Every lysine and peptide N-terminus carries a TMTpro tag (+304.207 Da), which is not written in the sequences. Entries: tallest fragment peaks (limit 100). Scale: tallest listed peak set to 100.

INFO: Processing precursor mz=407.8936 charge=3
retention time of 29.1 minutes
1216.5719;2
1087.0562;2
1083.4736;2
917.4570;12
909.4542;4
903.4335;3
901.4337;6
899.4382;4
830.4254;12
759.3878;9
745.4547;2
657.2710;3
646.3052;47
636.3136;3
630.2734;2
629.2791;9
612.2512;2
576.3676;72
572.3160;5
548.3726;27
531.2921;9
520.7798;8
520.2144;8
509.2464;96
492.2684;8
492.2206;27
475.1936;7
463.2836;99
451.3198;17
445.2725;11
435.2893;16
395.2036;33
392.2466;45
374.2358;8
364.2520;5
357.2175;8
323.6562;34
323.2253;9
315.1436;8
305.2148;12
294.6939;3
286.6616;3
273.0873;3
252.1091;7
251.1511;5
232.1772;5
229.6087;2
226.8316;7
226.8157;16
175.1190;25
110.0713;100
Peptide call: SALHNGYR (very strong)
Mods: only the fixed ones
Calculated mass: 1220.6587 Da
Precursor error: +0.3 ppm
Cleavages seen: 6 of 7
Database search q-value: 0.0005
Measured neutral mass: 1220.659 Da
Fragment assignments: {"Imm-H": 110.0713, "y1": 175.1190, "LH internal": 251.1511, "HN internal": 252.1091, "cleaved tag": 305.2148, "y5-NH3 2+": 315.1436, "y5 2+": 323.6562, "b4 2+": 357.2175, "a1": 364.2520, "b1": 392.2466, "y3": 395.2036, "a2": 435.2893, "b2-H2O": 445.2725, "b2": 463.2836, "y4-NH3": 492.2206, "y4": 509.2464, "a3": 548.3726, "b3": 576.3676, "y5-NH3": 629.2791, "y5": 646.3052, "y6": 759.3878, "y7": 830.4254}

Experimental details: The proteins were cleaved with trypsin. The instrument was Orbitrap Fusion Lumos.